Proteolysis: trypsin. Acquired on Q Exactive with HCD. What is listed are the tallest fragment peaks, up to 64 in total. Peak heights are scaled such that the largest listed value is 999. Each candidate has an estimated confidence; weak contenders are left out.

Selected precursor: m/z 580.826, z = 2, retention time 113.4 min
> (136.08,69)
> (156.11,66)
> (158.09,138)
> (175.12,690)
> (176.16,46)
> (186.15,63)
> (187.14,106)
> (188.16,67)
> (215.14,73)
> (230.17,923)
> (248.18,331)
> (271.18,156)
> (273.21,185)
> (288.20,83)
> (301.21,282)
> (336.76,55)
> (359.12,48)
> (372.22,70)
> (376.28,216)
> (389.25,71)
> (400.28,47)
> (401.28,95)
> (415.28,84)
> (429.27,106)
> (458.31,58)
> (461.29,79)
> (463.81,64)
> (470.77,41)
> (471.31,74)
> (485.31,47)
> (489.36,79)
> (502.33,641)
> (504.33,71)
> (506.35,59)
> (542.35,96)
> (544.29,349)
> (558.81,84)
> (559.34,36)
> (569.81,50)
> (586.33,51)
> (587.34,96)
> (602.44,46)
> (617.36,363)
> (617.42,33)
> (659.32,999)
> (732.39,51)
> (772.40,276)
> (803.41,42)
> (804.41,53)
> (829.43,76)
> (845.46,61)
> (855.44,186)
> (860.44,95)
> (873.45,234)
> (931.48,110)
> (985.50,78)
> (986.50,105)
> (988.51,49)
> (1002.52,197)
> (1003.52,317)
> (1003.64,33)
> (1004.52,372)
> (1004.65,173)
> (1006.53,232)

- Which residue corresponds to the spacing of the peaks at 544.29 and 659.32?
  Peak-to-peak difference 115.03; matches aspartate (D), residue mass 115.03.

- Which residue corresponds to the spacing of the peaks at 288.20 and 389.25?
  It works out to 101.05, which fits threonine (T) (residue mass 101.05).

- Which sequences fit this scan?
  [TMT6plex]-AQDDLTLR [very high]

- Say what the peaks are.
  158.09 (y1-NH3); 175.12 (y1); 187.14 (internal LT-CO); 215.14 (internal LT); 230.17 (cleaved tag); 271.18 (y2-NH3); 273.21 (a1); 288.20 (y2); 301.21 (b1); 359.12 (internal QDD); 372.22 (y3-NH3); 389.25 (y3); 429.27 (b2); 485.31 (y4-NH3); 502.33 (y4); 544.29 (b3); 617.36 (y5); 659.32 (b4); 732.39 (y6); 772.40 (b5); 845.46 (a6); 855.44 (b6-H2O); 860.44 (y7); 873.45 (b6)

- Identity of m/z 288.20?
  What appears at m/z 288.20 is y2, namely the last 2 residues (LR), charge 1+.

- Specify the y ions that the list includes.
  y1, y2, y3, y4, y5, y6 and y7.